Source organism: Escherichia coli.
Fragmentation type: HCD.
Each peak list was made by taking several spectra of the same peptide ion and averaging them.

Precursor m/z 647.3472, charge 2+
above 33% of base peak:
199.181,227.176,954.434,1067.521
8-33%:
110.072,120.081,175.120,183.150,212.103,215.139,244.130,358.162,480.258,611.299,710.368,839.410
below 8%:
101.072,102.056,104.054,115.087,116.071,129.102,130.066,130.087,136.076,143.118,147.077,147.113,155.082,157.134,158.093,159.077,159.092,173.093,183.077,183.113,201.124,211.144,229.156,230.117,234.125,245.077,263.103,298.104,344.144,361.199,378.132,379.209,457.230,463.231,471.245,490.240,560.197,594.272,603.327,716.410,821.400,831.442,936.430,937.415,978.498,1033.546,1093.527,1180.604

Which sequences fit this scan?
LIIDEVMTGFR
Match confidence: 99%

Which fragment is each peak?
199.18 = a2, 1067.52 = y9, 227.18 = b2, 954.43 = y8, 839.41 = y7, 611.30 = y5, 710.37 = y6, 120.08 = Imm-F, 175.12 = y1, 480.26 = y4, 358.16 = internal IDE, 361.20 = y3-H2O, 379.21 = y3, 457.23 = internal IDEV, 344.14 = internal DEV, 245.08 = internal DE, 159.08 = internal TG, 104.05 = Imm-M, 1180.60 = y10, 471.25 = internal IIDE, 102.06 = Imm-E, 463.23 = y4-NH3, 821.40 = y7-H2O, 594.27 = y5-NH3, 158.09 = y1-NH3, 936.43 = y8-H2O, 937.42 = y8-NH3